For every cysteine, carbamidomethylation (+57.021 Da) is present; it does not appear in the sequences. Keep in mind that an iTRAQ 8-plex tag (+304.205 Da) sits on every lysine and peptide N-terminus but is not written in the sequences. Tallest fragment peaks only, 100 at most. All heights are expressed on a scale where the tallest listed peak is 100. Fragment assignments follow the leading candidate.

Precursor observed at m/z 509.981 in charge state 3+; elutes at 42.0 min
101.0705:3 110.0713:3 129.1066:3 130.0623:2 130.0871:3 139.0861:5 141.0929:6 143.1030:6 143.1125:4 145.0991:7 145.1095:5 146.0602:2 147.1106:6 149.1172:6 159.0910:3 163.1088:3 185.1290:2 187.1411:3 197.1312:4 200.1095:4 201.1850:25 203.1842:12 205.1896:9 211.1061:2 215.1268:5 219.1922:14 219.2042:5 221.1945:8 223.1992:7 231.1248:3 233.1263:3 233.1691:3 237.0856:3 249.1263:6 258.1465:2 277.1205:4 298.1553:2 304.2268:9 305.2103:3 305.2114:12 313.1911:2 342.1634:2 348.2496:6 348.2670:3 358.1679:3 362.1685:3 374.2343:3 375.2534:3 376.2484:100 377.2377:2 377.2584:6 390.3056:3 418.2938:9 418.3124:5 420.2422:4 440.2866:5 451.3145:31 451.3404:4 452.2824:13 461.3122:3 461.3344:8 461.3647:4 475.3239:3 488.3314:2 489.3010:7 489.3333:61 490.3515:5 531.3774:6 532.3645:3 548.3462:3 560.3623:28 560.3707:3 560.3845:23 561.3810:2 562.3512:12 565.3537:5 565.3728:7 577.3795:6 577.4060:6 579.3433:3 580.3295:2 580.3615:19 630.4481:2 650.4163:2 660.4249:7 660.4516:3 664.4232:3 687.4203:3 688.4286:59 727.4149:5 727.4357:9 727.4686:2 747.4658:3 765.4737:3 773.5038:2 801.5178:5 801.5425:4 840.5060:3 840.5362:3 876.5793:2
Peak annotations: 376.2484: b1; 489.3333: b2; 688.4286: b4; 451.3145: y1; 580.3615: y2; 305.2114: intact tag; 562.3512: y2-H2O; 727.4357: y3; 461.3344: a2; 348.2496: a1; 801.5178: b5; 277.1205: int FE; 560.3707: b3; 101.0705: immonium Q; 840.5060: y4; 185.1290: int IA
Match: AIAQLFEK, probability 99%
Elemental formula: C57[13C]14H118N16[15N]2O18
Protein: protein-tyrosine-phosphatase (PTPN12, A0ABI7YBH7)
Position in protein: 289-296
Order not fixed by the main ion series: none

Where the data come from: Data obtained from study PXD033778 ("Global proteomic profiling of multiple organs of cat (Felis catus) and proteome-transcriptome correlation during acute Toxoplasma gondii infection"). Organism(s): Felis catus. Sample details: time: 7 days post-infection. Enzymatic digestion was performed using trypsin. Measured on TripleTOF 5600.